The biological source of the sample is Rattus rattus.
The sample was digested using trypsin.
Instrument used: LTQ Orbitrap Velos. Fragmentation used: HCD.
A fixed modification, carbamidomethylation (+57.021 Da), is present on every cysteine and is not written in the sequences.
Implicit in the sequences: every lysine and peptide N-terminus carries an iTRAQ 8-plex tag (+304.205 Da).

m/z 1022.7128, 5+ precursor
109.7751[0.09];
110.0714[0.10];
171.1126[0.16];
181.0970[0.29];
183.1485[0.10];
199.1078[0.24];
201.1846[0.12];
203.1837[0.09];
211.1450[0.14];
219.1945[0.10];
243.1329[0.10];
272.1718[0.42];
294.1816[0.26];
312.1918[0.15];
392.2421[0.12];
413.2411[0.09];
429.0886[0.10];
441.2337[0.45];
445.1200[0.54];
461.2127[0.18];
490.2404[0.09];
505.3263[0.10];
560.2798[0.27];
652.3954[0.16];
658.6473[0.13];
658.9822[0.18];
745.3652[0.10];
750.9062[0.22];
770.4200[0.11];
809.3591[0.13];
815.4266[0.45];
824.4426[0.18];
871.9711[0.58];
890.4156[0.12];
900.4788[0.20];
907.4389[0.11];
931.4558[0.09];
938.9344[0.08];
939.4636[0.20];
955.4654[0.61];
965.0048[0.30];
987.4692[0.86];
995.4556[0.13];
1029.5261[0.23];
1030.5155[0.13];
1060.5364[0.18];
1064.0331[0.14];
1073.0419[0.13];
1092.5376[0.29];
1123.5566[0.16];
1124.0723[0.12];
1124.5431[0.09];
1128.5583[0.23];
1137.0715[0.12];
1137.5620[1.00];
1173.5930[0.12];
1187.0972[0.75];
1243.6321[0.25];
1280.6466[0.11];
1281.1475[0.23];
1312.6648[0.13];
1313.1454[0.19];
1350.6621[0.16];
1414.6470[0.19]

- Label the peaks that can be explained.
  272.1718 (y2); 809.3591 (y6); 995.4556 (y8); 1414.6470 (y12); 890.4156 (y15^2); 938.9344 (y16^2); 987.4692 (y17^2); 658.6473 (y17^3); 1092.5376 (y19^2); 1312.6648 (y23^2); 392.2421 (b1); 505.3263 (b2); 652.3954 (b3); 824.4426 (b5); 939.4636 (b6); 750.9062 (b8^2); 815.4266 (b9^2); 871.9711 (b10^2); 900.4788 (b11^2); 965.0048 (b12^2); 1029.5261 (b13^2); 1073.0419 (b14^2); 1137.5620 (b15^2); 1187.0972 (b16^2); 1243.6321 (b17^2); 745.3652 (y6-CH4SO); 931.4558 (y8-CH4SO); 1350.6621 (y12-CH4SO); 955.4654 (y17-CH4SO^2); 1060.5364 (y19-CH4SO^2); 1280.6466 (y23-CH4SO^2); 1064.0331 (b14-H2O^2); 1128.5583 (b15-H2O^2); 171.1126 (int(LG)); 181.0970 (int(PT-H2O)); 183.1485 (int(IP-CO)); 199.1078 (int(PT)); 211.1450 (int(IP)); 243.1329 (int(EL)); 294.1816 (int(IPT-H2O)); 312.1918 (int(IPT)); 441.2337 (int(PTLE)); 461.2127 (int(PPHE)); 560.2798 (int(PPHEV)); 110.0714 (imm H); 658.9822 (y17^3+i); 1281.1475 (y23-CH4SO^2+i); 1313.1454 (y23^2+i)

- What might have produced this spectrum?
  {"SLFGDDEKELGEESEVIPTLEPLPPHEVPGHQSVFM[+15.9949]NEPR": 0.99}

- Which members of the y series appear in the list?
  y2, y6, y8, y12, y15, y16, y17, y19 and y23.

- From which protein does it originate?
  Cleavage and polyadenylation specificity factor subunit 2 (Cpsf2, A0A0G2KA08, Rattus norvegicus), residues 699 to 738.